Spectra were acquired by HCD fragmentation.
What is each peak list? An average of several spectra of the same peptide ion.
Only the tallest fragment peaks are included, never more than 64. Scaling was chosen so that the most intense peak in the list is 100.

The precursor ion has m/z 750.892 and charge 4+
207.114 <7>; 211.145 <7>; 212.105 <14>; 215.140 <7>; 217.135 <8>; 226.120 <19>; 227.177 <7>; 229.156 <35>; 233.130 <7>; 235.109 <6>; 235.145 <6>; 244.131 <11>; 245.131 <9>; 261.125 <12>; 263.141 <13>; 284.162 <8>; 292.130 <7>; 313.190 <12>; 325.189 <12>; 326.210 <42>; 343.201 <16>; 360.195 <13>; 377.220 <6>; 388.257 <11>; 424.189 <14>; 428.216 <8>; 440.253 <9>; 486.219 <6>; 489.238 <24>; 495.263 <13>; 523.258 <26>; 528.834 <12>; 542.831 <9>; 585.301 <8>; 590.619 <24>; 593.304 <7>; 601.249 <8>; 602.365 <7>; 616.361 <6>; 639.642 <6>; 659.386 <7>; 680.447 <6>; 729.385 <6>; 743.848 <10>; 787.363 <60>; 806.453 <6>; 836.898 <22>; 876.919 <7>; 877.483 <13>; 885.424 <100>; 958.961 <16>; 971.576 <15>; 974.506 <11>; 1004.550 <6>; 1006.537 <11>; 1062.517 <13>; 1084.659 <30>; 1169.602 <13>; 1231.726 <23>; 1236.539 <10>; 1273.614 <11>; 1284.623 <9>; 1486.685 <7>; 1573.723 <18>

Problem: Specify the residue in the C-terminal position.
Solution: K, lysine.

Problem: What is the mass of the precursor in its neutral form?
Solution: A neutral mass of 2999.539 Da follows from (m/z − 1.00728) × 4.

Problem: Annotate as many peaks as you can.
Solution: {"internal YA-CO": 207.114, "b2-NH3": 211.145, "internal FP-CO": 217.135, "internal PQ": 226.120, "internal YA": 235.109, "internal VY-CO": 235.145, "internal FP": 245.131, "internal VY": 263.141, "internal PVS": 284.162, "internal YAG": 292.130, "internal PQV": 325.189, "y4": 388.257, "internal PVSSD": 486.219, "y9-NH3++": 495.263, "b10++": 542.831, "y10++": 585.301, "y16+++": 590.619, "internal PVSSDD": 601.249, "b11++": 616.361, "y17+++": 639.642, "y6": 659.386, "b6": 680.447, "y13++": 743.848, "y14++": 787.363, "y7": 806.453, "y15++": 836.898, "y16-NH3++": 876.919, "y8": 877.483, "y16++": 885.424, "y17++": 958.961, "b9": 971.576, "y9": 1006.537, "b10": 1084.659, "y10": 1169.602, "b11": 1231.726, "y11": 1284.623, "y13": 1486.685, "y14": 1573.723}

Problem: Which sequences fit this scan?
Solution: KVKPQVYAGLFPVSSDDYEAFRDALGK
Confidence: high, 99%
Also possible: none

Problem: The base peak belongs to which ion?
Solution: You are looking at y16++ at m/z 885.424, which corresponds to the last 16 residues (PVSSDDYEAFRDALGK), charge 2+.

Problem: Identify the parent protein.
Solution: Elongation factor 4 (lepA, P60785), residues 290 to 316.

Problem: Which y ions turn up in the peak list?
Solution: y4, y6, y7, y8, y9, y10, y11, y13, y14, y15, y16 and y17.

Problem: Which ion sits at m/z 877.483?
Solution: m/z 877.483 corresponds to y8, i.e. the last 8 residues (AFRDALGK), charge 1+.